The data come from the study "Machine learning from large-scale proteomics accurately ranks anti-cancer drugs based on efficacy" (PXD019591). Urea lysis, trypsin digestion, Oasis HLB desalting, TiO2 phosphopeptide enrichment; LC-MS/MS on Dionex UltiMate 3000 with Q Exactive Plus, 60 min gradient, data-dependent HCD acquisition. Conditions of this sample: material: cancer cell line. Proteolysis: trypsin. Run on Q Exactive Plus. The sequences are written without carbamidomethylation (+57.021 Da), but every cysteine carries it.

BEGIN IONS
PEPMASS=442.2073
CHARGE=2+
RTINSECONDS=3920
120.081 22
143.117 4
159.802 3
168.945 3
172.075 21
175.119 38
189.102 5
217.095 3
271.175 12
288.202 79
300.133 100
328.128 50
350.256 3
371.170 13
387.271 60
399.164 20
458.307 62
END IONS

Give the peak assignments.
288.202 y2
458.307 y4
387.271 y3
328.128 b3-H3PO4
175.119 y1
120.081 Imm-F
399.164 b4-H3PO4
271.175 y2-NH3

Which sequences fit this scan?
[Gln->pyro-Glu]-QS[Phospho]FAVLR
Est. probability: 99%

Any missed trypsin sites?
No missed sites.

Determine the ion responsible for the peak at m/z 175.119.
Peak at m/z 175.119, assigned y1: the last residue (R), charge 1+.

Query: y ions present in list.
y1, y2, y3 and y4.

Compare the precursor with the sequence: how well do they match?
The m/z should be 442.2073 in theory, so the error is 0.0 ppm.